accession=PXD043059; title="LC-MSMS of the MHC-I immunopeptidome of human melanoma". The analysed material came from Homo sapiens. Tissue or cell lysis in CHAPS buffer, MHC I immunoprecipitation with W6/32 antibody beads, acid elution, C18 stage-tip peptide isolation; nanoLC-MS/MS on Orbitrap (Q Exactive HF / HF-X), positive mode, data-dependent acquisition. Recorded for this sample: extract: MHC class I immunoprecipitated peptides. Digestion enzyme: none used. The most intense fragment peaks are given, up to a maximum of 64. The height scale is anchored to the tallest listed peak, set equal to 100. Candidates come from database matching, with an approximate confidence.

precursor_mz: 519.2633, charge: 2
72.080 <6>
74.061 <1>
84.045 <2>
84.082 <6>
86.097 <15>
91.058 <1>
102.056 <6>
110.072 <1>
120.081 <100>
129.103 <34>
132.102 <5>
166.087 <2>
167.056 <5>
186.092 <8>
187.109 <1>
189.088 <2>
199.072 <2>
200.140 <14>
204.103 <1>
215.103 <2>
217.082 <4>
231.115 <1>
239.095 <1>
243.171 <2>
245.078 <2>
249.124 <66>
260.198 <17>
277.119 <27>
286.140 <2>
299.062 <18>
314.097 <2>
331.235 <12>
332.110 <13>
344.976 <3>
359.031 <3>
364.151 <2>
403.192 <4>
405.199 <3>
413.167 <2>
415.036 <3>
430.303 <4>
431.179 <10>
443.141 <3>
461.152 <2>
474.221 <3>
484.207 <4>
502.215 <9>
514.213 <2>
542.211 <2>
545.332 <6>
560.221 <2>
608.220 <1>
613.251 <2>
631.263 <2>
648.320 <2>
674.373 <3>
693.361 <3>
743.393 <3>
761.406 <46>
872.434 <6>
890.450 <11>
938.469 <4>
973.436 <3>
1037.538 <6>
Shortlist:
1) FESEDVAKI - very high
Modified residues: none
Error: +4.2 ppm
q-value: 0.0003
From protein: MKI67 FHA domain-interacting nucleolar phosphoprotein (NIFK, Q9BYG3)
Protein positions: 93-101
Taxon: Homo sapiens
Neutral mass: 1036.512 Da
Stretches of unproven order: none
Annotated peaks: 72.080 [Imm-V]; 84.045 [Imm-E-H2O]; 84.082 [Imm-K-NH3]; 86.097 [Imm-L/I]; 102.056 [Imm-E]; 120.081 [Imm-F]; 132.102 [y1]; 187.109 [internal DV-CO]; 189.088 [internal ES-CO]; 199.072 [internal ES-H2O]; 200.140 [internal AK]; 215.103 [internal DV]; 217.082 [internal ES]; 243.171 [y2-NH3]; 245.078 [internal ED]; 249.124 [a2]; 260.198 [y2]; 277.119 [b2]; 286.140 [internal DVA]; 314.097 [internal SED-H2O]; 331.235 [y3]; 332.110 [internal SED]; 364.151 [b3]; 430.303 [y4]; 431.179 [internal SEDV]; 461.152 [internal ESED]; 545.332 [y5]; 608.220 [b5]; 674.373 [y6]; 743.393 [y7-H2O]; 761.406 [y7]; 872.434 [y8-H2O]; 890.450 [y8]